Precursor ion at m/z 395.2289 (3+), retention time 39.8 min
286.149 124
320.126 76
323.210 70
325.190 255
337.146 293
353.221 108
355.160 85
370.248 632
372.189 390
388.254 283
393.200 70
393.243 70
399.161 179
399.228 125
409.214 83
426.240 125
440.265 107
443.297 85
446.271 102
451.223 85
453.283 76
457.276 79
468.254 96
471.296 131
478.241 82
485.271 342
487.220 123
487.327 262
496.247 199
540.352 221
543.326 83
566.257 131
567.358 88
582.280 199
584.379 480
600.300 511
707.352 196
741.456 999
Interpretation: NKELDPVQKL
Match probability: 0.99
PTMs: none | Elemental formula: C52H90N14O17 | Share of listed intensity explained: 49% | Cleavages seen: 5 of 9 | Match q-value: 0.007 | Protein: ATP synthase peripheral stalk subunit F6, mitochondrial (Cadr_000001018, A0A5N4EK76) | Residues: 117-126 | Taxon: Camelus dromedarius | Residues the ladder does not order: N1-E3, Q8-L10
Peak annotations:
286.149 124 n/a
320.126 76 n/a
323.210 70 n/a
325.190 255 int. PVQ
337.146 293 n/a
353.221 108 n/a
355.160 85 b(3)-NH3
370.248 632 y(3)-H2O
372.189 390 b(3)
388.254 283 y(3)
393.200 70 n/a
393.243 70 n/a
399.161 179 n/a
399.228 125 n/a
409.214 83 n/a
426.240 125 n/a
440.265 107 n/a
443.297 85 n/a
446.271 102 n/a
451.223 85 n/a
453.283 76 int. PVQK
457.276 79 a(4)
468.254 96 b(4)-NH3
471.296 131 n/a
478.241 82 n/a
485.271 342 b(4)
487.220 123 n/a
487.327 262 y(4)
496.247 199 n/a
540.352 221 n/a
543.326 83 n/a
566.257 131 n/a
567.358 88 y(5)-NH3
582.280 199 b(5)-H2O
584.379 480 y(5)
600.300 511 b(5)
707.352 196 n/a
741.456 999 n/a

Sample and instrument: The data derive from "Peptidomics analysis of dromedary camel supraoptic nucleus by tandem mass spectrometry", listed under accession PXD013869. The material is from Camelus dromedarius. The sample: run type: fraction series; material: supraoptic nucleus; setting: winter; extract: aqueous 2,5-dihydroxybenzoic acid extract, C18 HPLC fraction. A protease was not used on the sample before the peptides were measured. Instrument of acquisition: impact HD.